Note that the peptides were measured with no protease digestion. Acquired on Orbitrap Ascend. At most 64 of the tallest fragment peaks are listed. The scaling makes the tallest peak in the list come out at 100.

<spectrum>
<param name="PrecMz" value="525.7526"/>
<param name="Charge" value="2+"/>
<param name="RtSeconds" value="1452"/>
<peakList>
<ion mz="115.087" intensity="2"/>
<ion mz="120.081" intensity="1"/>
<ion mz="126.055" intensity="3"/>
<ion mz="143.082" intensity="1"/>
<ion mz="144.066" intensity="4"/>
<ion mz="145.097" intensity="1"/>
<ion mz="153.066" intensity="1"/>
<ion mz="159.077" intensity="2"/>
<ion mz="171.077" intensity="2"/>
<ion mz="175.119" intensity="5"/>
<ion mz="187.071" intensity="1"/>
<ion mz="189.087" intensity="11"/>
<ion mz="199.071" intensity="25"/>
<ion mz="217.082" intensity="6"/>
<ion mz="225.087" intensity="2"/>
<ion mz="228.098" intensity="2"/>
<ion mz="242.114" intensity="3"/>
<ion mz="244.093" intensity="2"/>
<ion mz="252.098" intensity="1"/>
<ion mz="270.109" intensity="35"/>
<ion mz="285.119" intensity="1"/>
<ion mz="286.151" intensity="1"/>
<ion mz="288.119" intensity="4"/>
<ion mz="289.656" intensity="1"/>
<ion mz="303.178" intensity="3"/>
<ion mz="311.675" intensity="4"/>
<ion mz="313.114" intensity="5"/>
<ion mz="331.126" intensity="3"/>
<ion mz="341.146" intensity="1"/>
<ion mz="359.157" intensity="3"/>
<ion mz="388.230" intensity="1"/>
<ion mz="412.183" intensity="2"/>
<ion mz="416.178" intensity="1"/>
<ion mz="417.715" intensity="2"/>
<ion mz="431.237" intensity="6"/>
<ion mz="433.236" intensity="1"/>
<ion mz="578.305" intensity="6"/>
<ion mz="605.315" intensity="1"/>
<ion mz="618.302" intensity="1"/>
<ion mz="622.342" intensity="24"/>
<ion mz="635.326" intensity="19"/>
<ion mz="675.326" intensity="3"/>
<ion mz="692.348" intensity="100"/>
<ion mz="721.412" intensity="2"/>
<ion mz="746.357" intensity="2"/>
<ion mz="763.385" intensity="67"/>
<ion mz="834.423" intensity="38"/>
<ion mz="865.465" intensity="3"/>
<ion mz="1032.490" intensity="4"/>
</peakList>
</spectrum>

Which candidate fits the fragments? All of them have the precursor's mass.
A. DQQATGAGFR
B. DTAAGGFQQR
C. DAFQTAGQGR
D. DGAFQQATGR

Option: B; peptide: DTAAGGFQQR. Match counts for b and y ions: 2 for A, 13 for B, 2 for C and 2 for D.

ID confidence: 0.99
Annotated peaks:
ion	m/z
int(AA-CO)	115.087
immonium F	120.081
int(AA)	143.082
y1	175.119
a2	189.087
b2-H2O	199.071
b2	217.082
b3-H2O	270.109
y2-NH3	286.151
b3	288.119
y2	303.178
b4-H2O	341.146
b4	359.157
b5	416.178
y8^2	417.715
y3	431.237
y4	578.305
y5-NH3	618.302
y5	635.326
y6-NH3	675.326
y6	692.348
y7-NH3	746.357
y7	763.385
y8	834.423
Probably co-isolated: DAGSVPHVNR (2+), giving b2 187.071, b3 244.093, b4 331.126, y3 388.230, y5 622.342, y6 721.412, y8 865.465